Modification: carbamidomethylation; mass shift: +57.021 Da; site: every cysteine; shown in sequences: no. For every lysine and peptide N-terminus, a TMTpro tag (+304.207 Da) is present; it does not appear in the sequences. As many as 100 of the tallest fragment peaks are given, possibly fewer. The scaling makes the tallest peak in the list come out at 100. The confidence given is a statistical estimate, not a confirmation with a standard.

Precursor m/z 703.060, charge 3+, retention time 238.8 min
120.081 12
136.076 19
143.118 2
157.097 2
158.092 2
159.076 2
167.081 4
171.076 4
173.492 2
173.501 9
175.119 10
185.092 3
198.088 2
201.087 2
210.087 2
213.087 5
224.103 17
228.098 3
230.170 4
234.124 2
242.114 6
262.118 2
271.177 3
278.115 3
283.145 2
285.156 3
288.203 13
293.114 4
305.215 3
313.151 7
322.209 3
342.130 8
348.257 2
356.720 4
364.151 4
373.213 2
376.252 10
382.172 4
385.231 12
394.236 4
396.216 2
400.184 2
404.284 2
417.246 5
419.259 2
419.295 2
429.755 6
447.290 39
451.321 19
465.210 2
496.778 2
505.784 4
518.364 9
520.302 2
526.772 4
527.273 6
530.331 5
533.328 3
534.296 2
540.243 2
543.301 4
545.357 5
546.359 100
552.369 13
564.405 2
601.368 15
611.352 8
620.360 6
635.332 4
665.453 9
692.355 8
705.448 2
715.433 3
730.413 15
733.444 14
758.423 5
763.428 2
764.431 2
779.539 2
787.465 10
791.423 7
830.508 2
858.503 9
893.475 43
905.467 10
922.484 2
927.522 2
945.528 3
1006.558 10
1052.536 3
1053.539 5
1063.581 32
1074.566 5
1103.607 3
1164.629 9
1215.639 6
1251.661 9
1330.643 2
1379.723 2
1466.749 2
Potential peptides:
  NTDGVNFYNILTK	fairly confident, 90%
Formula: C83[13C]14H153N19[15N]4O28
Calculated mass: 2106.1607 Da
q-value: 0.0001
Source protein: Retinoid-inducible serine carboxypeptidase (Scpep1, Q920A5)
Position in protein: 263-275
Order not fixed by the main ion series: Y8-I10
Assignments: 451.321 -> y1, 136.076 -> imm. Y, 552.369 -> y2, 120.081 -> imm. F, 905.467 -> b6, 665.453 -> y3, 692.355 -> b4, 791.423 -> b5, 635.332 -> b3, 1052.536 -> b7, 305.215 -> whole tag, 419.259 -> b1, 763.428 -> a5, 520.302 -> b2
Probable second peptide in the scan: AAVPSGASTGIYEALELR [z=3] - 175.119 -> y1, 288.203 -> y2, 417.246 -> y3, 447.290 -> b2, 530.331 -> y4, 546.359 -> b3, 601.368 -> y5, 730.413 -> y6, 787.465 -> b6, 858.503 -> b7, 893.475 -> y7, 1006.558 -> y8, 1063.581 -> y9, 1103.607 -> b10, 1164.629 -> y10, 1251.661 -> y11, 1379.723 -> y13, 1466.749 -> y14

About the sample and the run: The sample is from Mus musculus. Cells lysed in 2% SDS/TCEP buffer with protease and phosphatase inhibitors, boiled, clarified; protein digested and analysed by LC-MS/MS on an Orbitrap Fusion, likely isobaric-labelled multiplexes with peptide fractions. Peptides were produced with trypsin as the protease. The instrument in this experiment was Orbitrap Fusion; ions were fragmented by HCD.